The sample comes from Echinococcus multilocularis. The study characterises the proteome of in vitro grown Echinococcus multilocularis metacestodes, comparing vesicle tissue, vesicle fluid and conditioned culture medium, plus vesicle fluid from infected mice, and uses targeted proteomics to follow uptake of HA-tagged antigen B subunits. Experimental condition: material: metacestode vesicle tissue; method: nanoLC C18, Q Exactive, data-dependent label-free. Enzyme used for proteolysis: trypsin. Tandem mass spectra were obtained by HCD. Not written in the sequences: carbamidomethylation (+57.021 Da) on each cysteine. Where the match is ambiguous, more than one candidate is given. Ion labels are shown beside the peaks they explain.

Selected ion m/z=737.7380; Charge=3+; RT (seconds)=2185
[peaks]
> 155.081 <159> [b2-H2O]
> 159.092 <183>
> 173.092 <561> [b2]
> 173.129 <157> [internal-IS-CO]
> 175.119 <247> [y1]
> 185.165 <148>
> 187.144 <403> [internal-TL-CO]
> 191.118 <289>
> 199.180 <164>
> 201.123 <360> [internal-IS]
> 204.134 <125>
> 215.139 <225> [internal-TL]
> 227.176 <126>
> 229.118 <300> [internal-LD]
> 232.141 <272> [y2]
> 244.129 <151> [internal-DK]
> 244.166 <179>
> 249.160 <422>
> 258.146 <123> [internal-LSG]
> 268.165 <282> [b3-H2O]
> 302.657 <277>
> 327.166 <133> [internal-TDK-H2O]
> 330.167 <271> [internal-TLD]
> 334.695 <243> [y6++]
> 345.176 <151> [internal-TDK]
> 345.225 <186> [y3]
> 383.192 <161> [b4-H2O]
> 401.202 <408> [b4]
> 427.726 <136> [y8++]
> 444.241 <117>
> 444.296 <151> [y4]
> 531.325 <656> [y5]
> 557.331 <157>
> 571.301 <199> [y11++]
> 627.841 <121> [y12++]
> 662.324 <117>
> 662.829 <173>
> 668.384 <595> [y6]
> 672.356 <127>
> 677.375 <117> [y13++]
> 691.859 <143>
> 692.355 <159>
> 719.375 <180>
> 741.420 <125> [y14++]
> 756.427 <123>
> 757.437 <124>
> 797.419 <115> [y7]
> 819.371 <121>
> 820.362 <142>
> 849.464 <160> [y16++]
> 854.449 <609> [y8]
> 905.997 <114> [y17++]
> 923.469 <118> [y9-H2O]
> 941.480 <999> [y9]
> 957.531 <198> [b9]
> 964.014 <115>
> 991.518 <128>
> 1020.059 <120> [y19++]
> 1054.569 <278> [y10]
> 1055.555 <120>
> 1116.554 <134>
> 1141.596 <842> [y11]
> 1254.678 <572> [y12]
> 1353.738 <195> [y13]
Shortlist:
#1 ATLDLTDKVISLSGEHSVIGR, almost certain, 99%
Error: +0.7 ppm
Matched intensity: 73%
Bonds covered: 17 of 20
Taxon: Echinococcus multilocularis
Neutral mass: 2210.192 Da